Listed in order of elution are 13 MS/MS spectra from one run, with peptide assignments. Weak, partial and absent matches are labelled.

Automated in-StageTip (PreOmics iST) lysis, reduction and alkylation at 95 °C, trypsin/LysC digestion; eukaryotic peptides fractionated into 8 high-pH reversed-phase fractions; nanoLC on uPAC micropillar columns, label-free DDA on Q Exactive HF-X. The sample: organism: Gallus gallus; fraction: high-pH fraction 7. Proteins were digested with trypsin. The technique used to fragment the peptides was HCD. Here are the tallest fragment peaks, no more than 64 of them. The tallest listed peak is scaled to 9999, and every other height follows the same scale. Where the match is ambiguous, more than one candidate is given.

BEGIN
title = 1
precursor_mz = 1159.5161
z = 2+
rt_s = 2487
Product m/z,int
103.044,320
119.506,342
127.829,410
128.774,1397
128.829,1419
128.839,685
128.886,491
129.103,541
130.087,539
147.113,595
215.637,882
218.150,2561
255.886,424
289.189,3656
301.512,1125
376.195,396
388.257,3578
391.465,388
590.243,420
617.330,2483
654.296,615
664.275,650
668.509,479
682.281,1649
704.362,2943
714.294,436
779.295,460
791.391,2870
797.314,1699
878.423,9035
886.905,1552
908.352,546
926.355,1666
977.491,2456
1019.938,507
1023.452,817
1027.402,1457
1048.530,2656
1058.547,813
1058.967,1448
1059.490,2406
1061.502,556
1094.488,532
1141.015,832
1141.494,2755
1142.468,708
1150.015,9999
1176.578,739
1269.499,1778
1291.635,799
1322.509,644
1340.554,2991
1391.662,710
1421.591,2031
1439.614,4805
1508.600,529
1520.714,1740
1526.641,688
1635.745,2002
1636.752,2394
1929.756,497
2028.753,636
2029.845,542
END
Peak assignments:
  147.113 y1 +K
  218.150 y2 +A
  289.189 y3 +A
  388.257 y4 +V
  617.330 y7 +GGD
  704.362 y8 +S
  791.391 y9 +S
  878.423 y10 +S
  977.491 y11 +V
  1048.530 y12 +A
  1176.578 y13 +Q
  1391.662 y15 +TN
  1520.714 y16 +E
  1635.745 y17 +D
  886.905 y18++ +H
  1023.452 y21++ +GSE
  1058.967 y22++ +A
  1094.488 y23++ +A
  682.281 b7
  797.314 b8 +D
  926.355 b9 +E
  1027.402 b10 +T
  1269.499 b12 +NQ
  1340.554 b13 +A
  1439.614 b14 +V
  1526.641 b15 +S
  1929.756 b20
  129.103 y1-H2O
  130.087 y1-NH3
  664.275 b7-H2O
  779.295 b8-H2O
  908.352 b9-H2O
  1322.509 b13-H2O
  1421.591 b14-H2O
  1508.600 b15-H2O
  1150.015 precursor-H2O++
  1636.752 y17 isotope
Sequences that fit:
  EAAGSEHDETNQAVSSSGGDVAAK picked at isotope +1 (very strong)
Theoretical neutral mass: 2316.0102 Da; Matched intensity: 79%; Bond coverage: 19 of 23; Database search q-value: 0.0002; Taxon: Gallus gallus; Measured neutral mass: 2317.018 Da (M+1 peak)

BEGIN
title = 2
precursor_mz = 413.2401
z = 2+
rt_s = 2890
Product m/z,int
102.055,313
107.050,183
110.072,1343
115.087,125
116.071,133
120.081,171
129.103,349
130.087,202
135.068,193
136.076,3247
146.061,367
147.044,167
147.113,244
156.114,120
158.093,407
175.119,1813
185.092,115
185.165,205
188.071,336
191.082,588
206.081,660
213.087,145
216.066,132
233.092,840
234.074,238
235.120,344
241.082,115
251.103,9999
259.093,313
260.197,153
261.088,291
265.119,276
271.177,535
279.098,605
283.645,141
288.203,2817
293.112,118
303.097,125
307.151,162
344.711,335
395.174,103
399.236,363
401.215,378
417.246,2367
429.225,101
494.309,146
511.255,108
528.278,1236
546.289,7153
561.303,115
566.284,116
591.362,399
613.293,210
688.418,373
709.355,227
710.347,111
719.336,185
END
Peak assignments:
  147.113 y1 +K
  260.197 y2 +L
  494.309 y4 +PH
  591.362 y5 +P
  688.418 y6 +P
  344.711 y6++
  235.120 b2 +HP
  429.225 b4 +PP
  566.284 b5 +H
  283.645 b5++
  129.103 y1-H2O
  130.087 y1-NH3
  110.072 immonium H
Sequences that fit:
  HPPPHLK (moderate)
Measured neutral mass: 824.466 Da

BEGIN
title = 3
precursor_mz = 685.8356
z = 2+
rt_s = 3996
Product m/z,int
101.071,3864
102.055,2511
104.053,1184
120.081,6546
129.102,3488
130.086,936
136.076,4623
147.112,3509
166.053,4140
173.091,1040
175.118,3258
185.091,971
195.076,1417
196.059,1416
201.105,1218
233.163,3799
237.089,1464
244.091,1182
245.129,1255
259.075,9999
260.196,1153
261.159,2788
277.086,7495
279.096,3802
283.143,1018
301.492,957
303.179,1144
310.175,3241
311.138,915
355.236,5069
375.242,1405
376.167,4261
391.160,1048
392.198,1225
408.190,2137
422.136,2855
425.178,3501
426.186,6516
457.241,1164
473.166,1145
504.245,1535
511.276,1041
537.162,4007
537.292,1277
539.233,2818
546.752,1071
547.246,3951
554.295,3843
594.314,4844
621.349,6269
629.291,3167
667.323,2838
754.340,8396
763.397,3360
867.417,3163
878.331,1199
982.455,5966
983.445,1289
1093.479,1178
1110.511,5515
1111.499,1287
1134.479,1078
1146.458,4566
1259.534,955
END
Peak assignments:
  175.118 y1 +R
  303.179 y2 +Q
  537.292 y4 +PH
  594.314 y5 +G
  754.340 y6 +C(cam)
  867.417 y7 +I
  982.455 y8 +D
  1110.511 y9 +Q
  629.291 y10++ +F
  261.159 b2 +IF
  504.245 b4 +QD
  1093.479 y9-NH3
  546.752 y9-H2O++
  547.246 y9-NH3++
  233.163 a2
  391.160 int(FQD)
  101.071 immonium Q
  120.081 immonium F
Sequences that fit:
  IFQDIC(cam)GPHQR (very strong)
Theoretical neutral mass: 1369.6561 Da; Matched intensity: 34%; Bond coverage: 9 of 10; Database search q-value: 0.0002; Taxon: Gallus gallus; Measured neutral mass: 1369.657 Da

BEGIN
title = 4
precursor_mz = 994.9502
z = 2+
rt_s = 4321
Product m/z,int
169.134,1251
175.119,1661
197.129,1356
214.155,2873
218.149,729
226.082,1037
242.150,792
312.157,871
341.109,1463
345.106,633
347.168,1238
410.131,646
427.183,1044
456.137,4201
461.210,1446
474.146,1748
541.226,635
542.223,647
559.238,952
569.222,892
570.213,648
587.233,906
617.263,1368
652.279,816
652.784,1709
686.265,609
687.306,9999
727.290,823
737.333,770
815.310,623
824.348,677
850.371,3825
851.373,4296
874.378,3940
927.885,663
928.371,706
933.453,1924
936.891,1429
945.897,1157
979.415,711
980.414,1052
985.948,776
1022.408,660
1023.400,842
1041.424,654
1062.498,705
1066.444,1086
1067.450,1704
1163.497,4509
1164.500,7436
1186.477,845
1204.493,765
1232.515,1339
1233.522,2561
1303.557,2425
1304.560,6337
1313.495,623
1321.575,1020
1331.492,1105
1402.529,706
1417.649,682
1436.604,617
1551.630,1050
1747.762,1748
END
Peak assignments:
  218.149 y2 +AK
  737.333 y7
  933.453 y9 +PV
  1062.498 y10 +E
  1321.575 y13 +GSD
  1436.604 y14 +D
  1551.630 y15 +D
  1747.762 y17 +PV
  874.378 y17++
  242.150 b2 +QI
  1303.557 y13-H2O
  1304.560 y13-NH3
  652.279 y13-H2O++
  652.784 y13-NH3++
  214.155 a2
  985.948 precursor-H2O++
  312.157 int(PVD)
  427.183 int(PVDD)
Sequences that fit:
  QIPVDDGSDEPVSETSDAK (strong)
Theoretical neutral mass: 1987.8858 Da; Matched intensity: 29%; Bond coverage: 8 of 18; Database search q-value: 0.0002; Taxon: Gallus gallus; Measured neutral mass: 1987.886 Da; Termini: one end was not made by the enzyme

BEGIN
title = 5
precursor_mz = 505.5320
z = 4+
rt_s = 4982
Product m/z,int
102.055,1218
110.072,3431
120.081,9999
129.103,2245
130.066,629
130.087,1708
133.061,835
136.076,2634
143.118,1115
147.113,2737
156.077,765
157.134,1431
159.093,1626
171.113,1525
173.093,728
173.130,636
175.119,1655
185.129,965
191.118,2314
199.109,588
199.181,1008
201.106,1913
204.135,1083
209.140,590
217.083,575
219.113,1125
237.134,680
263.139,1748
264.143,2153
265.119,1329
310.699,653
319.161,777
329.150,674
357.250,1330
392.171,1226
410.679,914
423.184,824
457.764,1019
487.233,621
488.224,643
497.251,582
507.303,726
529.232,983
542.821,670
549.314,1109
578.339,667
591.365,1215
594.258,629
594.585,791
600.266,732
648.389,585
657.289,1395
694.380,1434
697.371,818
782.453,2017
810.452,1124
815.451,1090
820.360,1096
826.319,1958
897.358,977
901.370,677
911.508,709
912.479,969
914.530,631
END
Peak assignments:
  147.113 y1 +K
  357.250 y3 +PL
  591.365 y5 +PH
  815.451 y7 +SH
  914.530 y8 +V
  457.764 y8++
  507.303 y9++ +V
  542.821 y10++ +A
  578.339 y11++ +A
  549.314 b6
  648.389 b7 +V
  129.103 y1-H2O
  130.087 y1-NH3
  199.181 a2
  102.055 immonium E
  110.072 immonium H
Sequences that fit:
  LLGHGAVSEAAVVSHPHPLK (very strong)
Theoretical neutral mass: 2018.1061 Da; Matched intensity: 26%; Bond coverage: 10 of 19; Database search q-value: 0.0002; Taxon: Gallus gallus; Measured neutral mass: 2018.099 Da; Termini: one end was not made by the enzyme

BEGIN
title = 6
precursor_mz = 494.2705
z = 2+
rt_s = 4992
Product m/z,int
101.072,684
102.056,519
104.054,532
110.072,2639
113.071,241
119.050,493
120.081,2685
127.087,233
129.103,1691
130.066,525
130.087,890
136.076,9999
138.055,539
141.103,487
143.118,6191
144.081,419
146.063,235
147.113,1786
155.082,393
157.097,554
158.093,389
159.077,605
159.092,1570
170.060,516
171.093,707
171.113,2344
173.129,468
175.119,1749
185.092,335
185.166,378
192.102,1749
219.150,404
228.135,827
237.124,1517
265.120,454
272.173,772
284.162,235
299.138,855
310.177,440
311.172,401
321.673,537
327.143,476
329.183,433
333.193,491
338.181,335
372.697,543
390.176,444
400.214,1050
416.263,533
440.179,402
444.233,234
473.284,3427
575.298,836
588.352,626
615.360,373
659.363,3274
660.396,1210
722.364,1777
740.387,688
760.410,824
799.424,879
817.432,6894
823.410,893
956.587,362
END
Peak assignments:
  175.119 y1 +R
  416.263 y4 +GAL
  473.284 y5 +G
  659.363 y6 +W
  760.410 y7 +T
  817.432 y8 +G
  171.113 b2 +AV
  228.135 b3 +G
  329.183 b4 +T
  158.093 y1-NH3
  321.673 y6-NH3++
  799.424 y8-H2O
  400.214 y8-H2O++
  311.172 b4-H2O
  143.118 a2
  129.103 int(VG-CO)
  157.097 int(VG)
  159.077 int(GT)
  159.092 immonium W
Sequences that fit:
  AVGTWGGALR (very strong)
Theoretical neutral mass: 986.5298 Da; Matched intensity: 45%; Bond coverage: 6 of 9; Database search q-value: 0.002; Taxon: Gallus gallus; Measured neutral mass: 986.526 Da; Termini: one end was not made by the enzyme

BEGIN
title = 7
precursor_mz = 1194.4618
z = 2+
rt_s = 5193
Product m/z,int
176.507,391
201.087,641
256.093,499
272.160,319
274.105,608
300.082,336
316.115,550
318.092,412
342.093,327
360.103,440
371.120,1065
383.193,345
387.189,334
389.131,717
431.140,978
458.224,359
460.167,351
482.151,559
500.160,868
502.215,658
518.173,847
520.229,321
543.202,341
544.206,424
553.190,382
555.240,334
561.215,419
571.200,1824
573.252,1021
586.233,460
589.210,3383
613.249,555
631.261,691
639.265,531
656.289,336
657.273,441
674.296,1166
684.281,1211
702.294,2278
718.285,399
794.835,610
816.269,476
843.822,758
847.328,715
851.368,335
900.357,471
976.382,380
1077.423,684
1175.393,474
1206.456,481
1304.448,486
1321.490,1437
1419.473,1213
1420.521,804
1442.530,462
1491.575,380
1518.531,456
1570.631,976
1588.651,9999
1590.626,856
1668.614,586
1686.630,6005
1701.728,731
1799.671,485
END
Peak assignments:
  520.229 y4
  816.269 y6 +S(ph)E
  1175.393 y9 +TEE
  1304.448 y10 +E
  1419.473 y11 +D
  1518.531 y12 +V
  1686.630 y14 +PA
  843.822 y14++
  900.357 y15++ +L
  201.087 b2 +AE
  316.115 b3 +D
  431.140 b4 +D
  518.173 b5 +S
  589.210 b6 +A
  702.294 b7 +L
  502.215 y4-H2O
  631.261 y5-H2O
  718.285 y6-H3PO4
  847.328 y7-H3PO4
  976.382 y8-H3PO4
  1077.423 y9-H3PO4
  1206.456 y10-H3PO4
  1321.490 y11-H3PO4
  1491.575 y13-H3PO4
  1588.651 y14-H3PO4
  1668.614 y14-H2O
  794.835 y14-H3PO4++
  1701.728 y15-H3PO4
  851.368 y15-H3PO4++
  500.160 b5-H2O
  571.200 b6-H2O
  684.281 b7-H2O
  561.215 a6
  674.296 a7
  256.093 int(DSA-H2O)
  272.160 int(SAL)
  274.105 int(DSA)
  300.082 int(DDS-H2O)
  318.092 int(DDS)
  342.093 int(EDD-H2O)
  360.103 int(EDD)
  383.193 int(PAVD)
  387.189 int(DSAL)
  389.131 int(DDSA)
Sequences that fit:
  AEDDSALPAVDETEES(ph)EEEDK (moderate)
Measured neutral mass: 2386.909 Da

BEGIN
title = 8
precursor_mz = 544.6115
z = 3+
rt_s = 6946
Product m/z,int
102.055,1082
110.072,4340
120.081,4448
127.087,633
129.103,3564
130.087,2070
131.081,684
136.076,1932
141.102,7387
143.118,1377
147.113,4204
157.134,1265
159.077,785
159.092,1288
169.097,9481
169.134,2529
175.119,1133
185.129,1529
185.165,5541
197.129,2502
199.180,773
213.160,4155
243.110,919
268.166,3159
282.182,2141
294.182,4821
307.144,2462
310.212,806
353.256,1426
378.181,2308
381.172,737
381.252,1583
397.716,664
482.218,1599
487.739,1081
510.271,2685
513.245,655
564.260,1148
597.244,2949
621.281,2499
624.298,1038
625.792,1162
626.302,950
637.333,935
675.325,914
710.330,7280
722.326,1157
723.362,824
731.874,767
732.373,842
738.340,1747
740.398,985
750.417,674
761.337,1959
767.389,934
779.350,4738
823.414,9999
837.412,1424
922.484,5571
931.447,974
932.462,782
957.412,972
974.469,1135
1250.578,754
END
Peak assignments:
  147.113 y1 +K
  307.144 y2 +C(cam)
  378.181 y3 +A
  564.260 y4 +W
  621.281 y5 +G
  722.326 y6 +T
  779.350 y7 +G
  213.160 b2 +VL
  740.398 b8
  129.103 y1-H2O
  130.087 y1-NH3
  761.337 y7-H2O
  381.172 y7-H2O++
  931.447 y9-H2O
  723.362 b8-NH3
  185.165 a2
  243.110 int(NGA)
  102.055 immonium E
  159.092 immonium W
Sequences that fit:
  VLVNGAEGIGTGWAC(cam)K (very strong)
Theoretical neutral mass: 1630.8137 Da; Matched intensity: 29%; Bond coverage: 9 of 15; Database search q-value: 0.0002; Measured neutral mass: 1630.813 Da; Termini: one end was not made by the enzyme

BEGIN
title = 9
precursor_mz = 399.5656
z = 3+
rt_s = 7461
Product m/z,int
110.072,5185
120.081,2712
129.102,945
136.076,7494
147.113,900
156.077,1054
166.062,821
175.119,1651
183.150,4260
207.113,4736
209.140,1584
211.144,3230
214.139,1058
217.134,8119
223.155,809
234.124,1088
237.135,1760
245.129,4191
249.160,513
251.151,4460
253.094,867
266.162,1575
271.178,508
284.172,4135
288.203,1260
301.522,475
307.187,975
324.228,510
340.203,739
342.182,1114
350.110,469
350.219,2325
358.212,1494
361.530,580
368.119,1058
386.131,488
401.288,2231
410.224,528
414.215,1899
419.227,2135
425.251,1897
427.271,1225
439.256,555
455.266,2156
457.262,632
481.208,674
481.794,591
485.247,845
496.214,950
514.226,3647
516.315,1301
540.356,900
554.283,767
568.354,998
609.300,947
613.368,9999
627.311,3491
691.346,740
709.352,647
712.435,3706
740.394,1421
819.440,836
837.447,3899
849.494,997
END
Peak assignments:
  175.119 y1 +R
  288.203 y2 +I
  401.288 y3 +I
  516.315 y4 +D
  613.368 y5 +P
  307.187 y5++
  712.435 y6 +V
  849.494 y7 +H
  425.251 y7++
  481.794 y8++ +L
  485.247 b4
  271.178 y2-NH3
  234.124 b4-H2O++
  207.113 a2
  350.219 int(LHV)
  414.215 int(YLH)
  439.256 int(PDII)
  110.072 immonium H
  136.076 immonium Y
Sequences that fit:
  AYLHVPDIIR (very strong)
Theoretical neutral mass: 1195.6713 Da; Matched intensity: 39%; Bond coverage: 8 of 9; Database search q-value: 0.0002; Taxon: Gallus gallus; Measured neutral mass: 1195.675 Da; Termini: one end was not made by the enzyme

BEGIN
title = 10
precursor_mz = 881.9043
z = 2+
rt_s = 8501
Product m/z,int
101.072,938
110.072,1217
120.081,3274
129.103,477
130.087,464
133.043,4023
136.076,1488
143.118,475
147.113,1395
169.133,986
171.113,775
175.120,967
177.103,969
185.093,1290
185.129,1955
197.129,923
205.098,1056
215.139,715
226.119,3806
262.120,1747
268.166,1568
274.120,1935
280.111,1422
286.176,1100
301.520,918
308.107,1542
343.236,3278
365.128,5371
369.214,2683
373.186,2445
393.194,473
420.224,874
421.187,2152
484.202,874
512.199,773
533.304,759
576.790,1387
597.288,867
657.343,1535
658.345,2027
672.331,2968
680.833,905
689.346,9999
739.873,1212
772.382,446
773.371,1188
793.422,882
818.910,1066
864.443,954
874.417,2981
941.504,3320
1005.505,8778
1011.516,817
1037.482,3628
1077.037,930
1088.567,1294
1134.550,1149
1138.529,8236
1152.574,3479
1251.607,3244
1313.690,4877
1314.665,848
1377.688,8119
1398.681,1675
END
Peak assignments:
  147.113 y1 +K
  343.236 y3 +PV
  658.345 y5 +E(cam)E
  773.371 y6 +D
  874.417 y7 +T
  1037.482 y8 +Y
  1138.529 y9 +T
  1251.607 y10 +I
  1398.681 y11 +F
  205.098 b2 +GF
  365.128 b3 +C(cam)
  512.199 b4 +F
  129.103 y1-H2O
  130.087 y1-NH3
  177.103 a2
  484.202 a4
  120.081 immonium F
  133.043 immonium C(cam)
  136.076 immonium Y
Sequences that fit:
  GFC(cam)FITYTDE(cam)EPVK (very weak)
  GFC(cam)FITYTDEE(cam)PVK (very weak)
Measured neutral mass: 1761.794 Da

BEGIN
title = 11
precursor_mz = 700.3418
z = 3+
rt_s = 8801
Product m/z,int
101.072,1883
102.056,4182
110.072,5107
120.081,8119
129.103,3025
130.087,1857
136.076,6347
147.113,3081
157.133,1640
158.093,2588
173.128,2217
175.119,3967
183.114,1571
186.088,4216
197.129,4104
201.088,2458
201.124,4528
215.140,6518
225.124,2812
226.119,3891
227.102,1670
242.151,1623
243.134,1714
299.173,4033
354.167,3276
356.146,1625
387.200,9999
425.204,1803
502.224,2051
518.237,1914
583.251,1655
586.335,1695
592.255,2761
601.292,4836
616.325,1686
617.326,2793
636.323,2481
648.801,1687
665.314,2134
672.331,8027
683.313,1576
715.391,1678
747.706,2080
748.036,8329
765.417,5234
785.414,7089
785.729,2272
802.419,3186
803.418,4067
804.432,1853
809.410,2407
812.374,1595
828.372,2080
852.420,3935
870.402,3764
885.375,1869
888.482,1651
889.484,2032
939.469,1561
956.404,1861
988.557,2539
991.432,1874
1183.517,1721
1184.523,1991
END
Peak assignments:
  147.113 y1 +K
  518.237 y5
  665.314 y6 +F
  828.372 y7 +Y
  991.432 y8 +Y
  242.151 b2 +QL
  299.173 b3 +G
  129.103 y1-H2O
  130.087 y1-NH3
  225.124 b2-NH3
  101.072 a1
  102.056 immonium E
  120.081 immonium F
  136.076 immonium Y
Sequences that fit:
  QLGNAEGIPQVYYFGPC(cam)GK picked at isotope +1 (strong)
Theoretical neutral mass: 2096.9990 Da; Matched intensity: 22%; Bond coverage: 7 of 18; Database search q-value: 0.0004; Taxon: Gallus gallus; Measured neutral mass: 2098.004 Da (M+1 peak)

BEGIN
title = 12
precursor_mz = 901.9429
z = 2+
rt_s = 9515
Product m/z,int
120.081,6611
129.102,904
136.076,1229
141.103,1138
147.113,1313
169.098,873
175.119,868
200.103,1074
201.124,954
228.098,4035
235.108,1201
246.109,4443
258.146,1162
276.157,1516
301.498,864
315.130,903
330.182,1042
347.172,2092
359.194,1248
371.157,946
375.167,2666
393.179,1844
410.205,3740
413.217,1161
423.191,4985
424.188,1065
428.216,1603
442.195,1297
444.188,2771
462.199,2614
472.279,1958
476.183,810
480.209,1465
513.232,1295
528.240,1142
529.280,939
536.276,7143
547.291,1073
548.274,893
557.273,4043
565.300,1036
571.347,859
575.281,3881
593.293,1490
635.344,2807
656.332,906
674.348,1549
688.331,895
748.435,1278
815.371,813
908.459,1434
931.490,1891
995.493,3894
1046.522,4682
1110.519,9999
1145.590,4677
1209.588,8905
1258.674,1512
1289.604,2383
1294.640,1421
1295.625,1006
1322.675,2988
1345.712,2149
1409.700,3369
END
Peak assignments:
  147.113 y1 +K
  276.157 y2 +E
  423.191 y3 +M(ox)
  536.276 y4 +L
  635.344 y5 +V
  748.435 y6 +L
  908.459 y7 +C(cam)
  995.493 y8 +S
  1110.519 y9 +D
  1209.588 y10 +V
  1322.675 y11 +L
  1409.700 y12 +S
  246.109 b3 +SGT
  393.179 b4 +F
  480.209 b5 +S
  593.293 b6 +L
  129.102 y1-H2O
  258.146 y2-H2O
  359.194 y3-CH4SO
  472.279 y4-CH4SO
  571.347 y5-CH4SO
  931.490 y8-CH4SO
  1046.522 y9-CH4SO
  1145.590 y10-CH4SO
  1258.674 y11-CH4SO
  1345.712 y12-CH4SO
  228.098 b3-H2O
  375.167 b4-H2O
  462.199 b5-H2O
  575.281 b6-H2O
  674.348 b7-H2O
  565.300 a6
  201.124 int(SL)
  235.108 int(FS)
  476.183 int(DSC(cam)L)
  120.081 immonium F
Sequences that fit:
  SGTFSLVDSC(cam)LVLM(ox)EK picked at isotope +1 (very strong)
Theoretical neutral mass: 1800.8638 Da; Matched intensity: 73%; Bond coverage: 13 of 15; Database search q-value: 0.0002; Taxon: Gallus gallus; Measured neutral mass: 1801.871 Da (M+1 peak)

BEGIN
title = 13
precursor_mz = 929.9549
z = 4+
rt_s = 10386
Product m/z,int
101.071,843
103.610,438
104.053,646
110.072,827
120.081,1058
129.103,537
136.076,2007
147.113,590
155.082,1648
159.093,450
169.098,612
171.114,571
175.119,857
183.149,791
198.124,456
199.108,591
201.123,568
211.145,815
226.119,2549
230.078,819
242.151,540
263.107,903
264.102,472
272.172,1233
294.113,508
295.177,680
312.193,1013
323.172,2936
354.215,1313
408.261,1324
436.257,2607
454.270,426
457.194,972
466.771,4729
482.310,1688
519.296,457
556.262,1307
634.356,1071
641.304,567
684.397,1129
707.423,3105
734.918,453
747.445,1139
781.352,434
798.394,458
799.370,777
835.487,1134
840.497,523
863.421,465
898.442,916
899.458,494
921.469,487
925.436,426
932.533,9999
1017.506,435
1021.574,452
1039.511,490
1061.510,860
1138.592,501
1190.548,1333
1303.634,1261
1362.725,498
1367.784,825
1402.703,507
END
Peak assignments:
  175.119 y1 +R
  272.172 y2 +P
  482.310 y4 +PI
  707.423 y6 +PQ
  354.215 y6++
  835.487 y8 +GA
  932.533 y9 +P
  466.771 y9++
  1367.784 y14
  684.397 y14++
  734.918 y15++ +T
  799.370 b8
  781.352 b8-H2O
  155.082 int(PG)
  169.098 int(PA)
  171.114 int(VA)
  183.149 int(PI-CO)
  198.124 int(QP-CO)
  199.108 int(TP)
  211.145 int(PI)
  226.119 int(QP)
  230.078 int(ND)
  242.151 int(VAA)
  312.193 int(PIT)
  323.172 int(PQP)
  436.257 int(PQPI)
  101.071 immonium Q
  104.053 immonium M
  136.076 immonium Y
Sequences that fit:
  GSYSYVAAGSSGNDYDLMAQPITPGPAIPGAPQPIPR picked at isotope +1 (weak)
  GSYSYVAAGSSGN(deam)DYDLMAQPITPGPAIPGAPQPIPR (very weak)
  GSYSYVAAGSSGNDYDLMAQ(deam)PITPGPAIPGAPQPIPR (very weak)
Taxon: Gallus gallus; Measured neutral mass: 3715.790 Da (M+1 peak)